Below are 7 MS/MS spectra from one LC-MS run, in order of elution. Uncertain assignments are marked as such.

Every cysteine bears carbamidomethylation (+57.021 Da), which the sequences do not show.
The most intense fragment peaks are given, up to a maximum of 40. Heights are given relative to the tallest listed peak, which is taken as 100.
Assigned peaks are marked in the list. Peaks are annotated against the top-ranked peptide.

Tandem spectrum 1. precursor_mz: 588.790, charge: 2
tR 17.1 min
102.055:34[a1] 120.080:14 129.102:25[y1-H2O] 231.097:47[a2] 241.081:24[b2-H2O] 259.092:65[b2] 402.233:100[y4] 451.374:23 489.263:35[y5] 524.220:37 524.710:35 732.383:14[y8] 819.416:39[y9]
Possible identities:
  EEVSGSVSPGTK: 90%
Modifications: none
Elemental formula: C48H81N13O21

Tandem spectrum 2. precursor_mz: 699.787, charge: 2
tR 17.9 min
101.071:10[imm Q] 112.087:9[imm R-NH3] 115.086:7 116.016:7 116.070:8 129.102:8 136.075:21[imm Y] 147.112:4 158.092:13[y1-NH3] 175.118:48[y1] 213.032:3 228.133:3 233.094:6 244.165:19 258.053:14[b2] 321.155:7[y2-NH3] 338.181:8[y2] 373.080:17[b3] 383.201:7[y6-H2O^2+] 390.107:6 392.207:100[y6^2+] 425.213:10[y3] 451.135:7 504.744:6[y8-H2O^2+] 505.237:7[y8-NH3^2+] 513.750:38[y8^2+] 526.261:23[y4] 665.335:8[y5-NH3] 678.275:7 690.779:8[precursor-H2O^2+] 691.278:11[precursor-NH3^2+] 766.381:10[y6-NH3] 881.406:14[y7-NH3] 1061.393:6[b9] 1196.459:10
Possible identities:
  CN(-nh3)DQDTRTSYR: 50%
  CNDQ(-nh3)DTRTSYR: 20%

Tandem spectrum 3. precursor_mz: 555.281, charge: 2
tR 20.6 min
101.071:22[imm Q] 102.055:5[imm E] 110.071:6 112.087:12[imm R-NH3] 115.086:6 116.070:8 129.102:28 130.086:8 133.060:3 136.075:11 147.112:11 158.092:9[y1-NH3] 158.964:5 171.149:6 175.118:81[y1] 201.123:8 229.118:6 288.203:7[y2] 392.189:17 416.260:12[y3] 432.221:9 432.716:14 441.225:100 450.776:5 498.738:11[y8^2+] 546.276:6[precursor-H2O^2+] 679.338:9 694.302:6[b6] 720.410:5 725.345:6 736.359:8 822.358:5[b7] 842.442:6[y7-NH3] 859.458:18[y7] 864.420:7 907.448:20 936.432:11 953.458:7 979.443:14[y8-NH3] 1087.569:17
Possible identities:
  IDQSVEQLR with a sodium ion in place of a proton (+21.982 Da) (unlocalised): 90%

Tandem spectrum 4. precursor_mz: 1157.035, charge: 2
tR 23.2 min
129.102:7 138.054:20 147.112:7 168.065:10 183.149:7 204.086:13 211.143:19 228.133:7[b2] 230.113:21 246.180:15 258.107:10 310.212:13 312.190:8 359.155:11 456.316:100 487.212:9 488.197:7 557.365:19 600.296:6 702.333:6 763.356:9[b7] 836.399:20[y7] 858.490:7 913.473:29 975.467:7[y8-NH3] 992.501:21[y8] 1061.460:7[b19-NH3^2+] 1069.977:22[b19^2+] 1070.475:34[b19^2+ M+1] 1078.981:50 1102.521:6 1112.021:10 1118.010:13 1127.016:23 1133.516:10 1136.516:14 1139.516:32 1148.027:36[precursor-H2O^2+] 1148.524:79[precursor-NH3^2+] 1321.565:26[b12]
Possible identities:
  NLSPSLESCVPDRGQQYQGR + a sodium ion in place of a proton (+21.982 Da) (site open): 40%

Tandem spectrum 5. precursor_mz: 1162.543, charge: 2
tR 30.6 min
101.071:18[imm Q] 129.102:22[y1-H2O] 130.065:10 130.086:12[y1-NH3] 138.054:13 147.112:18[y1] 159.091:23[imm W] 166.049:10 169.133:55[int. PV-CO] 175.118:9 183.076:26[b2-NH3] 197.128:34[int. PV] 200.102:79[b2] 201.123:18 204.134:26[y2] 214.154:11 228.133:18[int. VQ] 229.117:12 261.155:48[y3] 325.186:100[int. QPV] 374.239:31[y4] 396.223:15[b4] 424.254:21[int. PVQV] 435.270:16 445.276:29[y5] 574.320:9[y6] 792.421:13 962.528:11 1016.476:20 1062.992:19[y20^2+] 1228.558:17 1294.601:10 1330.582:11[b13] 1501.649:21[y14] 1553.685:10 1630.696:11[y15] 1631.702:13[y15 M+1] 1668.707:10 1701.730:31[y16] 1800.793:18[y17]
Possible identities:
  AQPVQVAEGSEPDSFWEALGGK with a sodium ion in place of a proton (+21.982 Da); the site is not settled: 90%

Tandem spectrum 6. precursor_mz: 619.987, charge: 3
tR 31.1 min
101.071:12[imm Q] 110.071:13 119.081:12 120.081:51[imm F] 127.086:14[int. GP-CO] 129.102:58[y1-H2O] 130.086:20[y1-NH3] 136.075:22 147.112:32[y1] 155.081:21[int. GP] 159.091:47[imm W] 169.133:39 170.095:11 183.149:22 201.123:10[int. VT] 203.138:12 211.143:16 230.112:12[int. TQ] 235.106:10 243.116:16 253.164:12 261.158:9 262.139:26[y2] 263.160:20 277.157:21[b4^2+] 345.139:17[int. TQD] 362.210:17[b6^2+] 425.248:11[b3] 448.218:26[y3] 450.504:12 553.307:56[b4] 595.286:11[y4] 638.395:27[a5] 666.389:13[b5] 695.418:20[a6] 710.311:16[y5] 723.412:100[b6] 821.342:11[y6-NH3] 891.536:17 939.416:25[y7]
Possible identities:
  (+26)-LREQLGPVTQDFWDK: 85%
Modifications: an acetaldehyde adduct on the N-terminus

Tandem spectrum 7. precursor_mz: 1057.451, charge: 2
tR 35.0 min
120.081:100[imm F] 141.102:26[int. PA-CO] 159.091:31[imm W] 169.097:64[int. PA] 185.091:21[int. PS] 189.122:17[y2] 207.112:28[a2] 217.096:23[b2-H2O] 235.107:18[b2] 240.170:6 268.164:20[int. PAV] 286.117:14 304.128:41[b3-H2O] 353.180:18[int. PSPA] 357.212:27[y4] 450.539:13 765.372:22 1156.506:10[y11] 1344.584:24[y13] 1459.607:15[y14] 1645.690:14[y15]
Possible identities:
  FSSFWDSTFEDTTPSPAVA with a sodium ion in place of a proton (+21.982 Da); the site is not settled: 40%

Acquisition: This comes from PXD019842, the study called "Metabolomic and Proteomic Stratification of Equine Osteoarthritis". Organism(s): Equus caballus. Recorded for this sample: material: synovial fluid; extract: ProteoMiner depleted. The protease here was trypsin. MS used: Q Exactive.